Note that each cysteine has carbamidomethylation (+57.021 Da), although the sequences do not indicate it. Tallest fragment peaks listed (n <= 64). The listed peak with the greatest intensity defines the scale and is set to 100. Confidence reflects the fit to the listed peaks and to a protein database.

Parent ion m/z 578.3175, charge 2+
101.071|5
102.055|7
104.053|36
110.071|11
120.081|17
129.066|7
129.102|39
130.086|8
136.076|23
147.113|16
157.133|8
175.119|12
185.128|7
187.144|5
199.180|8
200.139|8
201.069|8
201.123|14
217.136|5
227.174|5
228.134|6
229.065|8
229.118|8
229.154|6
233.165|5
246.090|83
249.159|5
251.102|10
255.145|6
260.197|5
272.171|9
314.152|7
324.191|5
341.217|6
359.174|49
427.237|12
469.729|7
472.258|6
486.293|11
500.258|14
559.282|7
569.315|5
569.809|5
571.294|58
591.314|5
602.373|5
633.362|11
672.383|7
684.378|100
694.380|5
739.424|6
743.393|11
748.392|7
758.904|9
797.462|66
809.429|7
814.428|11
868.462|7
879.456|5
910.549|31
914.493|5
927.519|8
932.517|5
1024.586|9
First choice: MNLLLANNPR
Conf.: good, 95%
Not ruled out: none close
Modified residues: none
Formula: C49H86N16O14S
Calculated mass: 1154.6230 Da
Precursor error: -2.2 ppm
Explained intensity: 60%
Measured neutral mass: 1154.620 Da
Stretches of unproven order: none
Matched peaks:
* 104.053 = immonium M
* 157.133 = int(LA-CO)
* 175.119 = y1
* 185.128 = int(LA)
* 199.180 = int(LL-CO)
* 200.139 = int(NL-CO)
* 227.174 = int(LL)
* 228.134 = int(NL)
* 229.065 = b2-NH3
* 246.090 = b2
* 255.145 = y2-NH3
* 272.171 = y2
* 341.217 = int(NLL)
* 359.174 = b3
* 472.258 = b4
* 500.258 = y4
* 569.315 = precursor-H2O 2+
* 569.809 = precursor-NH3 2+
* 571.294 = y5
* 684.378 = y6
* 797.462 = y7
* 910.549 = y8
* 1024.586 = y9

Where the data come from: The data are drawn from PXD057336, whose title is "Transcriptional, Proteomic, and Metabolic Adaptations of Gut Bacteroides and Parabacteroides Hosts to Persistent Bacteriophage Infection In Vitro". Digestion: trypsin. How were the spectra acquired? On Orbitrap Exploris 480, using HCD.